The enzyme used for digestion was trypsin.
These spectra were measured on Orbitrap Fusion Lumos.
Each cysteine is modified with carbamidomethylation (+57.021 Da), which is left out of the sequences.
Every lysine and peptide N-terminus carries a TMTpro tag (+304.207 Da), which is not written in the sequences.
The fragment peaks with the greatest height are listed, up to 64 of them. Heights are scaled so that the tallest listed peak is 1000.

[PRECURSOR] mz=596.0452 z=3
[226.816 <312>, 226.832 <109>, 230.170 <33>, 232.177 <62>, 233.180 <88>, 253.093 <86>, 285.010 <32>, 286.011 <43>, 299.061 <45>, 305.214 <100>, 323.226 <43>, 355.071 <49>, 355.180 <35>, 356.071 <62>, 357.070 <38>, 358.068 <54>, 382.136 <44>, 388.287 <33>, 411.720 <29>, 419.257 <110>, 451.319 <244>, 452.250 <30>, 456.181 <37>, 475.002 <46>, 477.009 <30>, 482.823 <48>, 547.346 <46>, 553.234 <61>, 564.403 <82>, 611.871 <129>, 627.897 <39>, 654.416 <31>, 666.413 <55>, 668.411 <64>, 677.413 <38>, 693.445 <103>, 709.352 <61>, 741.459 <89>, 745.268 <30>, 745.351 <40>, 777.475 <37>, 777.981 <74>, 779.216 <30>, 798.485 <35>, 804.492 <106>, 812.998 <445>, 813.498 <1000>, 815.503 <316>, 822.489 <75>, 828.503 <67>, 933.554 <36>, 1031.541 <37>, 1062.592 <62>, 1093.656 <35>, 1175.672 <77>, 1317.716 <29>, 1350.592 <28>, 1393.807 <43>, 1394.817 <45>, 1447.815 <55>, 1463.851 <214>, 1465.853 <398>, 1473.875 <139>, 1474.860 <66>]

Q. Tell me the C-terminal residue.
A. Lysine [K].

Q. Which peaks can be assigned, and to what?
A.
y1 +K: 451.319
y2 +I: 564.403
y3 +E: 693.445
y4 +E: 822.489
y5++ +K: 627.897
b1 +N: 419.257
b3++ +LK: 482.823
b4++ +E: 547.346
b5++ +E: 611.871
b6++ +I: 668.411
tag ion: 305.214

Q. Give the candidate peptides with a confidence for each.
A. NLKEEIK - 99%

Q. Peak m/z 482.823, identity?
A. At m/z 482.823: b3++, corresponding to the first 3 residues (NLK), charge 2+.

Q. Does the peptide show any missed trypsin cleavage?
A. Yes, 1; the enzyme did not cut after K3.

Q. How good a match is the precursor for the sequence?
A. The calculated value is m/z 596.0467, and the resulting error is -2.5 ppm.